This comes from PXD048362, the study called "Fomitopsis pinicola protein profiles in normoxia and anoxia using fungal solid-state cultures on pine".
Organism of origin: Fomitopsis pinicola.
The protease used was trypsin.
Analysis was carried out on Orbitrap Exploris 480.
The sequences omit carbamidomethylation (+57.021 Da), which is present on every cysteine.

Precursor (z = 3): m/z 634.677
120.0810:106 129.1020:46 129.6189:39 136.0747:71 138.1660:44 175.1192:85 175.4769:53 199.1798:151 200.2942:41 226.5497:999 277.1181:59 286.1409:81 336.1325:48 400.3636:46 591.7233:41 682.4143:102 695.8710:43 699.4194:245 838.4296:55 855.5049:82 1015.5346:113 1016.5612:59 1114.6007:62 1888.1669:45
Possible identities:
  ILDGIFEVCGVPADKIR, high, 90%
Molecular formula: C85H140N22O25S | Monoisotopic mass: 1901.0081 Da | Intensity explained: 38% | Backbone bonds with an ion: 7 of 16 | Protein: histidine--tRNA ligase (FOMPIDRAFT_1127716, S8DXN9) | Neutral mass: 1901.009 Da
Fragment annotation: {"immonium F": 120.0810, "y1": 175.1192, "a2": 199.1798, "int LDG": 286.1409, "y12++": 695.8710, "y6": 699.4194, "y15++": 838.4296, "y8": 855.5049, "y9": 1015.5346, "y10": 1114.6007}